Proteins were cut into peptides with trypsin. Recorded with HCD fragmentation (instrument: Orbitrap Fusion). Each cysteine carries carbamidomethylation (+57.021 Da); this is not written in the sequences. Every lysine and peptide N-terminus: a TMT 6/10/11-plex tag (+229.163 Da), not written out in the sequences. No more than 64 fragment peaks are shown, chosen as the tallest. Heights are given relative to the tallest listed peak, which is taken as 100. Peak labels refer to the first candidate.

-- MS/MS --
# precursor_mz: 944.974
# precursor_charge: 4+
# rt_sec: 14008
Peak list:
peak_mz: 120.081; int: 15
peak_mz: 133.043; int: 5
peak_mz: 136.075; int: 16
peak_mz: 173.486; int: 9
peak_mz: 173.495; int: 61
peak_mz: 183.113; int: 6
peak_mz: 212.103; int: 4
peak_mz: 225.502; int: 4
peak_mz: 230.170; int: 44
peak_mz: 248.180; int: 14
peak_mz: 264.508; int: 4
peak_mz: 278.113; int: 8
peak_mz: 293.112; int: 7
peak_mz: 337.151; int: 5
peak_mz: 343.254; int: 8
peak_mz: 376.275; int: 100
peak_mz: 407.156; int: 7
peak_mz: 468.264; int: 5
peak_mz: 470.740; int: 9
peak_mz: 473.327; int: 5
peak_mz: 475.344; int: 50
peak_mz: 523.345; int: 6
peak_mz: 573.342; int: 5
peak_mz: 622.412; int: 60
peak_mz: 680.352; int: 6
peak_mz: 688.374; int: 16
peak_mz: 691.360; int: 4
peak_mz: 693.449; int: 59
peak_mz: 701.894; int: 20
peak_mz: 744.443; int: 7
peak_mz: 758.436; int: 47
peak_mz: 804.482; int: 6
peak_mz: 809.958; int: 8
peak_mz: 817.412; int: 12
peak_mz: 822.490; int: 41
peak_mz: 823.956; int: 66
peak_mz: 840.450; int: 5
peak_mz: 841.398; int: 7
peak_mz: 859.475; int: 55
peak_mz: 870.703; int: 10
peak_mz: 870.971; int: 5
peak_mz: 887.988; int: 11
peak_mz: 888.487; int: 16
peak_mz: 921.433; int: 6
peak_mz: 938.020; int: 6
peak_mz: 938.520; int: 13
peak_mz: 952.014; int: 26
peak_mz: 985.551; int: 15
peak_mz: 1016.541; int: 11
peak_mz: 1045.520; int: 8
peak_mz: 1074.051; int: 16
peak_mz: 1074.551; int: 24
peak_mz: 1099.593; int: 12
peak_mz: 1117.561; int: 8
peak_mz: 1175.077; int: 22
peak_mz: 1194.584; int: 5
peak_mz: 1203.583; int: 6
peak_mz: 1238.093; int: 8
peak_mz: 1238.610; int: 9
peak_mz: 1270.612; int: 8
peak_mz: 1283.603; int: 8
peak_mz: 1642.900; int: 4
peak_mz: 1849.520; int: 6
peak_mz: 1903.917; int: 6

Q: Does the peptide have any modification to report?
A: No modifications to list.

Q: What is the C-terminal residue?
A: Lysine (K)

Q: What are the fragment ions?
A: {"376.28": "y1 +K", "475.34": "y2 +V", "622.41": "y3 +F", "693.45": "y4 +A", "822.49": "y5 +E", "985.55": "y6 +Y", "1099.59": "y7 +N", "343.25": "b1 +L", "573.34": "b3 +TE", "688.37": "b4 +D", "817.41": "b5 +E", "1045.52": "b7 +VE", "701.89": "b8(2+) +K", "758.44": "b9(2+) +L", "823.96": "b10(2+) +M", "859.48": "b11(2+) +A", "887.99": "b12(2+) +G", "952.01": "b13(2+) +Q", "1016.54": "b14(2+) +E", "1074.05": "b15(2+) +D", "1117.56": "b16(2+) +S", "804.48": "y5-18", "1194.58": "b18-17(2+)", "278.11": "int. NY", "293.11": "int. YE", "407.16": "int. NYE", "120.08": "Imm-F", "133.04": "Imm-C(cam)", "136.08": "Imm-Y", "230.17": "cleaved tag", "888.49": "b12(2+) isotope", "1074.55": "b15(2+) isotope"}

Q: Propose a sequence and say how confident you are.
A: LTEDEVEKLMAGQEDSNGCINYEAFVK 0.90

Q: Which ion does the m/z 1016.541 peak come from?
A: The peak at m/z 1016.541 is assigned to b14(2+), which represents the first 14 residues (LTEDEVEKLMAGQE), charge 2+.